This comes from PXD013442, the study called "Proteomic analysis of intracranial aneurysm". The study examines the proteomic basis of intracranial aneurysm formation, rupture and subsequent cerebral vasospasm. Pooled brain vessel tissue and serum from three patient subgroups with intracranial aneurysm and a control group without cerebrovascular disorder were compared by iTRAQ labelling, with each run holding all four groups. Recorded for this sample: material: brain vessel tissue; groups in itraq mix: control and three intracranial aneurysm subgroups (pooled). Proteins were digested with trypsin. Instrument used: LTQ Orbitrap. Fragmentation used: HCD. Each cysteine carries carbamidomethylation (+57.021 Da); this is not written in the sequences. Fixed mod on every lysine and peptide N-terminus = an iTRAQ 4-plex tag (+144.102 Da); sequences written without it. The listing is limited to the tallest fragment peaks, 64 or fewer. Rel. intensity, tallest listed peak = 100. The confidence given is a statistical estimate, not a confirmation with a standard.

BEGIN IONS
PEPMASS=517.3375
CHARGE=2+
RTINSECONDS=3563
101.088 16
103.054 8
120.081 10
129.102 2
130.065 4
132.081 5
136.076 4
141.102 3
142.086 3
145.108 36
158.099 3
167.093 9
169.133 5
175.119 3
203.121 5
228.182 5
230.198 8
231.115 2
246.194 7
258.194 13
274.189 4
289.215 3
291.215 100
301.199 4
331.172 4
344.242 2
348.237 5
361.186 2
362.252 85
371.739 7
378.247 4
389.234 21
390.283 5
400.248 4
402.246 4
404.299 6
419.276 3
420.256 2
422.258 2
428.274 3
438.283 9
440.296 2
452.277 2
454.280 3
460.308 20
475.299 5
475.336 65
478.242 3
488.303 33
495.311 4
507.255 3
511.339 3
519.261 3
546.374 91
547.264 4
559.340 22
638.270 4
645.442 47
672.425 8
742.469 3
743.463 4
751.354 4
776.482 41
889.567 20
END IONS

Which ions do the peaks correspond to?
ion	m/z
y1	291.215
y2	362.252
y3	475.336
y4	546.374
y5	645.442
y6	776.482
b1	258.194
b2	389.234
b3	488.303
b4	559.340
b5	672.425
b6	743.463
y1-NH3	274.189
y2-H2O	344.242
a1	230.198
a3	460.308
internal MV-CO	203.121
internal MV	231.115
intact tag	145.108

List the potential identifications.
LMVALAK (secure, 99%)

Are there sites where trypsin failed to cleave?
The peptide contains none.

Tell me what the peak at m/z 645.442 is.
The peak at m/z 645.442 is assigned to y5, which represents the last 5 residues (VALAK), charge 1+.

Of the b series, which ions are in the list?
b1, b2, b3, b4, b5 and b6.

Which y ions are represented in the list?
y1, y2, y3, y4, y5 and y6.